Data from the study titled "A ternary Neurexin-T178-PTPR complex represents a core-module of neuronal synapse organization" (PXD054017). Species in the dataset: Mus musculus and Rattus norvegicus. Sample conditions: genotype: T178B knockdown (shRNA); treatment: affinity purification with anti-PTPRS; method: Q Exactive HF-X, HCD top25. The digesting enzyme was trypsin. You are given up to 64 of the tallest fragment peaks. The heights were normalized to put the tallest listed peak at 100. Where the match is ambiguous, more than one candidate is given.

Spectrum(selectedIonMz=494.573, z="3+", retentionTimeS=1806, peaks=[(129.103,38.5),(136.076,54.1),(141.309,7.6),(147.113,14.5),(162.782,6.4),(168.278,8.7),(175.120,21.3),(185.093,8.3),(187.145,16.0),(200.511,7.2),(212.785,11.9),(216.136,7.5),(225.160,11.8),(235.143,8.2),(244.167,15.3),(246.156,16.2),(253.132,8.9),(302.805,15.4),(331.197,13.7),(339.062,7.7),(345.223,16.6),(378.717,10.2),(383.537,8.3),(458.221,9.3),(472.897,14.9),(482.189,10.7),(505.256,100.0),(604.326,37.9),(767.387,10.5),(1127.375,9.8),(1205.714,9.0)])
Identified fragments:
- 136.08: imm Y
- 175.12: y1
- 216.14: b2
- 246.16: y2
- 253.13: y4++
- 345.22: y3
- 505.26: y4
- 604.33: y5
- 767.39: y6
Rank 1: SKPDEGTYVC[Carbamidomethyl]VAR
Confidence: firm
Modifications: carbamidomethylation on C10
Calculated monoisotopic mass: 1480.6980 Da
From protein: Roundabout guidance receptor 2 (Robo2, A0ABK0LCL0)
Organism: Rattus norvegicus
Neutral mass: 1480.697 Da
Residues the ladder does not order: S1-K2, P3-T7